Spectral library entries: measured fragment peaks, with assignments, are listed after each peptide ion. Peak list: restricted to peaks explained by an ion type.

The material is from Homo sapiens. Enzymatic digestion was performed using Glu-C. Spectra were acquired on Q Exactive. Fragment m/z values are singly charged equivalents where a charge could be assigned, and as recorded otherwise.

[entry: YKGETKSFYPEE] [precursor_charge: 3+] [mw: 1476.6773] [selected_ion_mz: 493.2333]
#mz	rel. int.	assignment
102.055	358	Imm-E
120.081	297	Imm-F
130.050	486	y1-H2O
136.076	780	Imm-Y
148.060	999	y1
259.092	204	y2-H2O
275.138	32	b2-NH3
292.165	146	b2
356.145	96	y3-H2O
374.156	104	y3
398.172	27	SFY internal
478.232	43	b4
526.266	46	KSFY internal
579.280	33	b5
707.369	46	b6
913.477	98	a8
941.471	58	b8
1076.541	327	a9
1086.523	46	b9-H2O
1104.534	217	b9
END
Assignment confidence: 98%

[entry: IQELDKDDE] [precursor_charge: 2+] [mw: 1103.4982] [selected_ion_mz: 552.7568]
#mz	rel. int.	assignment
84.045	68	Imm-E-H2O
84.081	144	Imm-K-NH3
86.097	999	Imm-L/I
88.040	12	Imm-D
101.071	64	Imm-Q
102.055	52	Imm-E
130.050	34	y1-H2O
148.060	77	y1
214.154	11	a2
225.123	49	b2-NH3
230.113	25	QE-CO internal
242.149	81	b2
244.128	48	DK internal
245.076	20	y2-H2O
258.108	17	QE internal
359.154	19	DKD internal
371.191	20	b3
474.181	15	DKDD internal
506.208	32	y4
621.235	46	y5
716.309	21	y6-H2O
734.319	32	y6
845.351	30	y7-H2O
863.360	43	y7
973.409	81	y8-H2O
974.393	28	y8-NH3
END
Assignment confidence: 99%

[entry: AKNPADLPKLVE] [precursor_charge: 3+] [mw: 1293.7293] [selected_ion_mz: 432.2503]
#mz	rel. int.	assignment
102.055	212	Imm-E
130.050	334	y1-H2O
141.102	20	PA-CO internal
148.060	775	y1
169.097	22	PA internal
183.113	23	b2-NH3
183.149	43	LP-CO internal
184.108	15	NP-CO internal
185.165	72	LV-CO internal
197.608	34	b4-NH3^2
200.139	459	b2
211.144	14	LP internal
212.103	63	NP internal
213.160	106	LV internal
226.155	690	PK internal
229.118	16	y2-H2O
241.640	22	b5^2
247.129	34	y2
283.140	30	NPA internal
284.124	199	PAD internal
296.172	63	b3-H2O
297.156	59	b3-NH3
314.182	482	b3
339.240	490	LPK internal
340.197	106	KNP internal
394.208	237	b4-NH3
397.208	35	PADL internal
398.167	234	NPAD internal
411.235	70	b4
438.308	366	PKLV internal
452.323	42	LPKL internal
454.267	18	DLPK internal
465.246	15	b5-NH3
482.273	53	b5
488.307	61	y4
567.350	159	y5-H2O
579.288	34	b6-H2O
580.275	37	b6-NH3
585.361	999	y5
597.299	635	b6
692.371	21	b7-H2O
693.360	25	b7-NH3
698.442	32	y6
710.383	110	b7
813.471	36	y7
1048.615	48	b10
END
Assignment confidence: 98%

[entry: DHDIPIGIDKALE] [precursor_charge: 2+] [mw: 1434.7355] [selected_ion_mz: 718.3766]
#mz	rel. int.	assignment
148.060	96	y1
253.093	407	b2
350.110	111	b3-H2O
368.120	999	b3
453.208	191	a4
460.277	64	y4
481.204	506	b4
496.279	84	PIGID internal
575.305	60	y5
624.372	105	PIGIDK internal
745.411	89	y7
748.360	57	b7
861.447	61	b8
955.547	597	y9
1068.627	50	y10
1157.595	64	b11-H2O
1175.605	87	b11
END
Assignment confidence: 99%

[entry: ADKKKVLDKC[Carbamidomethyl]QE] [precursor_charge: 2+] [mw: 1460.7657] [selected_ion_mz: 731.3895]
#mz	rel. int.	assignment
133.043	10	Imm-C(cam)
258.108	87	y2-H2O
259.092	57	y2-NH3
276.119	51	y2
297.155	41	b3-H2O
315.166	28	b3
356.265	11	KKV internal
385.291	19	KKK internal
418.135	14	y3-H2O
419.121	24	y3-NH3
425.251	26	b4-H2O
436.150	90	y3
443.261	69	b4
456.282	17	KVLD internal
484.361	15	KKKV internal
517.246	15	LDKC[Carbamidomethyl] internal
547.220	12	y4-NH3
564.245	111	y4
571.357	42	b5
629.354	12	y10-H2O^2
652.413	30	b6-H2O
670.426	66	b6
679.271	88	y5
765.499	11	b7-H2O
775.332	10	y6-NH3
783.510	60	b7
792.355	95	y6
891.423	94	y7
898.537	87	b8
1002.496	11	y8-NH3
1019.520	138	y8
1026.631	64	b9
1130.589	13	y9-NH3
1147.612	89	y9
1186.664	81	b10
1258.683	60	y10-NH3
1275.709	331	y10
1314.720	206	b11
1390.739	13	y11
1461.774	999	precursor
END
Assignment confidence: 99%